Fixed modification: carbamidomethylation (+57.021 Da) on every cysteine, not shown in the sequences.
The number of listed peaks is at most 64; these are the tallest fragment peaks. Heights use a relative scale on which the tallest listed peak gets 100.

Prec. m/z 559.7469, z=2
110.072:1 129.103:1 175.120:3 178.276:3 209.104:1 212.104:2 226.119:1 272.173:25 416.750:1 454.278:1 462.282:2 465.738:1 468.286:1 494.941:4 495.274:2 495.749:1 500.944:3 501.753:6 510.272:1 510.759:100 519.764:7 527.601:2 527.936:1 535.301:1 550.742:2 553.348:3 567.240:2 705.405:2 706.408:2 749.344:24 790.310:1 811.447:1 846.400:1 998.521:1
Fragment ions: no ion series assigned
What it could be: no peptide assigned
Precursor neutral mass: 1117.479 Da

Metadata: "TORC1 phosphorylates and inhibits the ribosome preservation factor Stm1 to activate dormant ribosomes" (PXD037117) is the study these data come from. Species in the dataset: Saccharomyces cerevisiae and Homo sapiens. Recorded for this sample: extract: phosphopeptides (Fe(III)-IMAC enrichment). Mass spectrometer: Orbitrap Fusion Lumos.